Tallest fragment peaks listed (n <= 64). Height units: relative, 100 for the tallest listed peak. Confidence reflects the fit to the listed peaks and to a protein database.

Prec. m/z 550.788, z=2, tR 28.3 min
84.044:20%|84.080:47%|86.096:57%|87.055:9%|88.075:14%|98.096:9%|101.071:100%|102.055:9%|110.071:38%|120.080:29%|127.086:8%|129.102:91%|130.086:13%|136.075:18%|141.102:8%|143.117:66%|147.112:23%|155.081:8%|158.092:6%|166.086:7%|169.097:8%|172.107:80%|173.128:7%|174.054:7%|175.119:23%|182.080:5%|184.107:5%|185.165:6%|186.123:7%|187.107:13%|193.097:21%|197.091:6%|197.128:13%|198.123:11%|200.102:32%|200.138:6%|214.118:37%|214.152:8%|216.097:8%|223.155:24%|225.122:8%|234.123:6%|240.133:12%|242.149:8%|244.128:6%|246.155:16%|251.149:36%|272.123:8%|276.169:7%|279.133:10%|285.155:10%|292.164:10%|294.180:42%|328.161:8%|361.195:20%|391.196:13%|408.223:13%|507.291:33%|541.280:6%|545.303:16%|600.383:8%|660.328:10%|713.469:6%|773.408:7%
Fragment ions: 84.044 [imm(E-H2O)], 86.096 [imm(L/I)], 101.071 [a1+], 102.055 [imm(E)], 158.092 [y1-NH3+], 172.107 [a2+], 175.119 [y1+], 200.102 [b2+], 246.155 [y2+], 328.161 [b3+], 545.303 [y5+], 660.328 [y6+], 773.408 [y7+]
Candidate sequences:
1. [+57.0215]-AAQLDGLEAR - 0.65
Measured neutral mass: 1099.561 Da

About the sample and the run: Runs compare knockout and wild-type samples across two acquisition batches. The later batch pairs liver and lung samples from individual knockout and wild-type animals; the earlier batch splits samples into H and L groups. The digestion used trypsin. Fragmentation technique: HCD.